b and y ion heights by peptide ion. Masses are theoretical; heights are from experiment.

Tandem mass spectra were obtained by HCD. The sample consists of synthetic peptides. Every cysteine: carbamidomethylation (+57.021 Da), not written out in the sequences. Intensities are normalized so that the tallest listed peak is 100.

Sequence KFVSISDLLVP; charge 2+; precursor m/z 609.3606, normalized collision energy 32
pic 116.071 intensité 100 y1
pic 1003.582 intensité 36 b9
pic 890.498 intensité 30 b8
pic 1102.651 intensité 14 b10
pic 215.139 intensité 14 y2
pic 777.414 intensité 13 b7
pic 575.355 intensité 4 b5
pic 375.239 intensité 3 b3
pic 445.753 intensité 3 b8++
pic 389.211 intensité 2 b7++
pic 462.271 intensité 1 b4
pic 662.387 intensité 1 b6
pic 502.295 intensité 1 b9++
pic 276.171 intensité 1 b2
pic 551.829 intensité 1 b10++

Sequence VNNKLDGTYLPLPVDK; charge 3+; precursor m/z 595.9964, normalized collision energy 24
pic 668.398 intensité 100 y6
pic 334.703 intensité 27 y6++
pic 1005.500 intensité 21 b9
pic 458.261 intensité 18 y4
pic 503.254 intensité 13 b9++
pic 842.437 intensité 10 b8
pic 781.482 intensité 9 y7
pic 559.796 intensité 8 b10++
pic 391.245 intensité 7 y7++
pic 1118.584 intensité 5 b10
pic 843.957 intensité 4 y15++
pic 571.345 intensité 3 y5
pic 944.545 intensité 3 y8
pic 421.722 intensité 3 b8++
pic 786.935 intensité 3 y14++
pic 214.119 intensité 2 b2
pic 684.367 intensité 2 b6
pic 147.113 intensité 2 y1
pic 569.341 intensité 1 b5
pic 262.140 intensité 1 y2
pic 741.389 intensité 1 b7
pic 456.257 intensité 1 b4
pic 608.322 intensité 1 b11++
pic 523.300 intensité 1 y9++
pic 729.914 intensité 1 y13++
pic 472.776 intensité 1 y8++
pic 762.925 intensité 1 b14++
pic 328.162 intensité 1 b3
pic 371.198 intensité 1 b7++
pic 664.864 intensité 1 b12++
pic 361.208 intensité 1 y3
pic 820.438 intensité 1 b15++
pic 229.634 intensité 1 y4++

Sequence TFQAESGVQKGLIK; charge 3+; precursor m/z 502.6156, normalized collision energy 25
pic 629.362 intensité 100 y12++
pic 565.332 intensité 52 y11++
pic 249.123 intensité 25 b2
pic 702.896 intensité 11 y13++
pic 465.293 intensité 10 y9++
pic 529.814 intensité 10 y10++
pic 147.113 intensité 5 y1
pic 377.182 intensité 4 b3
pic 929.578 intensité 4 y9
pic 686.456 intensité 3 y6
pic 260.197 intensité 3 y2
pic 1058.620 intensité 2 y10
pic 430.302 intensité 2 y4
pic 558.397 intensité 2 y5
pic 842.546 intensité 2 y8
pic 421.777 intensité 2 y8++
pic 448.219 intensité 1 b4
pic 1129.658 intensité 1 y11
pic 785.524 intensité 1 y7
pic 567.283 intensité 1 b11++
pic 393.266 intensité 1 y7++
pic 343.732 intensité 1 y6++
pic 577.262 intensité 1 b5
pic 623.825 intensité 1 b12++
pic 373.281 intensité 1 y3
pic 721.315 intensité 1 b7
pic 187.144 intensité 1 y3++
pic 1246.643 intensité 1 b12
pic 279.702 intensité 1 y5++
pic 1133.559 intensité 1 b11
pic 820.384 intensité 1 b8
pic 1076.537 intensité 1 b10

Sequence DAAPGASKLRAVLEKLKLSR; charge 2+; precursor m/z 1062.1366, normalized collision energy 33
pic 1004.623 intensité 100 y19++
pic 175.119 intensité 14 y1
pic 744.509 intensité 11 y6
pic 933.586 intensité 9 y17++
pic 969.105 intensité 5 y18++
pic 187.071 intensité 5 b2
pic 931.565 intensité 4 b18++
pic 1156.741 intensité 4 y10
pic 262.151 intensité 4 y2
pic 875.023 intensité 3 b17++
pic 754.433 intensité 3 b15++
pic 1379.764 intensité 3 b14
pic 986.636 intensité 3 y8
pic 503.330 intensité 3 y4
pic 967.532 intensité 3 b10
pic 810.975 intensité 3 b16++
pic 975.081 intensité 2 b19++
pic 821.030 intensité 2 y14++
pic 375.235 intensité 2 y3
pic 258.108 intensité 2 b3
pic 1085.704 intensité 2 y9
pic 777.514 intensité 2 y13++
pic 873.552 intensité 2 y7
pic 616.414 intensité 1 y5
pic 856.549 intensité 1 y15++
pic 412.183 intensité 1 b5

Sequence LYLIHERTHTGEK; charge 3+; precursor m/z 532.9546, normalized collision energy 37
pic 547.771 intensité 100 y9++
pic 277.155 intensité 85 b2
pic 660.855 intensité 82 y11++
pic 147.113 intensité 74 y1
pic 604.313 intensité 58 y10++
pic 661.354 intensité 52 b11++
pic 742.386 intensité 51 y12++
pic 1094.534 intensité 27 y9
pic 333.177 intensité 23 y3
pic 434.225 intensité 20 y4
pic 957.475 intensité 19 y8
pic 276.155 intensité 14 y2

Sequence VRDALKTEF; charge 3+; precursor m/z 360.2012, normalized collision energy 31
pic 371.204 intensité 100 b3
pic 442.241 intensité 98 b4
pic 555.325 intensité 79 b5
pic 166.086 intensité 75 y1
pic 683.420 intensité 38 b6
pic 524.271 intensité 16 y4
pic 256.177 intensité 16 b2
pic 186.106 intensité 16 b3++
pic 392.737 intensité 15 b7++